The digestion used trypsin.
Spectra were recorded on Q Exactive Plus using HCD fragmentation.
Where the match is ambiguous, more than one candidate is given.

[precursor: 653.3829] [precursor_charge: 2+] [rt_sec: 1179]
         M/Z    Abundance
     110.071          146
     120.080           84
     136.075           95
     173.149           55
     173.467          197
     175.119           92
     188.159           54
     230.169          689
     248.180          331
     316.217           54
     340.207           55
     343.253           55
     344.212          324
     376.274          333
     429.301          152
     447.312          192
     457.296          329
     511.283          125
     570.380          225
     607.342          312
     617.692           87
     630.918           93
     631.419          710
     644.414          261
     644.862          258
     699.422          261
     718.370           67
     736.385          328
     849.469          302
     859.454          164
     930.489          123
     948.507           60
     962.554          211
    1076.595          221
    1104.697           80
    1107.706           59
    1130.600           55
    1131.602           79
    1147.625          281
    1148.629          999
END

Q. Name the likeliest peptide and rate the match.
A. (+229.16)-NLLEC(+57.02)AK(+229.16)
P(correct): 99%

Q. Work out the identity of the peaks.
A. 376.274: y_1 | 447.312: y_2 | 607.342: y_3 | 736.385: y_4 | 849.469: y_5 | 962.554: y_6 | 344.212: b_1 | 457.296: b_2 | 570.380: b_3 | 699.422: b_4 | 859.454: b_5 | 930.489: b_6 | 718.370: y_4-18 | 316.217: a_1 | 429.301: a_2 | 644.862: precursor-17^2+ | 230.169: tag ion

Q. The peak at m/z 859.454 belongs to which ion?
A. The peak at m/z 859.454 comes from b_5, that is, the first 5 residues (NLLEC), charge 1+.

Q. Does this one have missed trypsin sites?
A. Count: 0.

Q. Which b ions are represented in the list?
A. b1, b2, b3, b4, b5 and b6.